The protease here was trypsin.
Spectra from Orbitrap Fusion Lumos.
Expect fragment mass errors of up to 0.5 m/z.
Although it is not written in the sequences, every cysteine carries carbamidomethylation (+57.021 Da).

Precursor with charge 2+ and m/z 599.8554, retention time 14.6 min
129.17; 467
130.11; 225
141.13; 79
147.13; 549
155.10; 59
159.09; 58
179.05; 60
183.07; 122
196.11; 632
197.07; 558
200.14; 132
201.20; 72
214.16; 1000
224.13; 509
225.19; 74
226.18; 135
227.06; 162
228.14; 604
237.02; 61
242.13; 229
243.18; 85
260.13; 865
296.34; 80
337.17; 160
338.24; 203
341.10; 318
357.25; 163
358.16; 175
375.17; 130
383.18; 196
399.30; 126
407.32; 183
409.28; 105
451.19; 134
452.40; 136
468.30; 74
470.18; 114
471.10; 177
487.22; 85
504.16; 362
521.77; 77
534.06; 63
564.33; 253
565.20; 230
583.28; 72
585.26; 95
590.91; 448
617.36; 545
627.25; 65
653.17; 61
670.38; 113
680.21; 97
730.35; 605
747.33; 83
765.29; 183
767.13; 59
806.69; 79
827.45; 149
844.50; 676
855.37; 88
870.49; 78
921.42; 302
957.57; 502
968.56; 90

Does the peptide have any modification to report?
None.

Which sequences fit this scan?
1) QIINLLEDLK, 0.99

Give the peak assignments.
{"214.16": "a2", "260.13": "y2", "844.50": "y7", "730.35": "y6", "147.13": "y1", "617.36": "y5", "224.13": "b2-H2O", "957.57": "y8", "129.17": "y1-H2O", "590.91": "precursor-H2O++", "504.16": "y4", "564.33": "b5-H2O", "242.13": "b2", "338.24": "b3-NH3", "358.16": "y3-NH3", "357.25": "y3-H2O", "337.17": "b3-H2O", "827.45": "y7-NH3", "451.19": "b4-H2O", "375.17": "y3", "487.22": "y4-NH3"}

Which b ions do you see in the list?
b2.